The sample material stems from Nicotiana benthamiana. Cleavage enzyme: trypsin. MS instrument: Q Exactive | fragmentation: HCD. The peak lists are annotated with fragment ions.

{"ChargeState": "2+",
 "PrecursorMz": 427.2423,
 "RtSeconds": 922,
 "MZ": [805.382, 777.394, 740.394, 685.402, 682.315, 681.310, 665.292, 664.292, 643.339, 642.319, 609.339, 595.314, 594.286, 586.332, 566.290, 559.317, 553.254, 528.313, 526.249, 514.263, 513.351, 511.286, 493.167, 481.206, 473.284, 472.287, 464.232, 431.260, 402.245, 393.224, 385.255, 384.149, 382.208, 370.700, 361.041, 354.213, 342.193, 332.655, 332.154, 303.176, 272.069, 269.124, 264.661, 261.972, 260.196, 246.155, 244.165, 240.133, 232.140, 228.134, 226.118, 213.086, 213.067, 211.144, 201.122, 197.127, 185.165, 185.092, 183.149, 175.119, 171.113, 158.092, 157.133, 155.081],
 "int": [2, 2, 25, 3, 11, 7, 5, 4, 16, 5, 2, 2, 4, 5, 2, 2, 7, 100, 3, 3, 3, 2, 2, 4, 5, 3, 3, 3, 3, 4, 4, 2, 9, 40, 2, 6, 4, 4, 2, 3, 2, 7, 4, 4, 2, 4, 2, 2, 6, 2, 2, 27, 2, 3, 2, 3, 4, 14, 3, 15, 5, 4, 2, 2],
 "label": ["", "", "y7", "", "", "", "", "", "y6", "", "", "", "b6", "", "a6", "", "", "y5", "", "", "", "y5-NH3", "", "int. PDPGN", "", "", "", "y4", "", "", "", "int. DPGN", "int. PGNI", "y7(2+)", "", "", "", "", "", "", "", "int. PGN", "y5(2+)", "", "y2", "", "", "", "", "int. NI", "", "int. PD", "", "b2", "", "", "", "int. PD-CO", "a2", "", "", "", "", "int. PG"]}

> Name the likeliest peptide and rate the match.
IPDPGNIK (confidence 99%)

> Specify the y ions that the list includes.
y2, y4, y5, y6 and y7.

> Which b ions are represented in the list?
b2 and b6.

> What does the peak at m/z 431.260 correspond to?
m/z 431.260 is identified as y4, representing the last 4 residues (GNIK), charge 1+.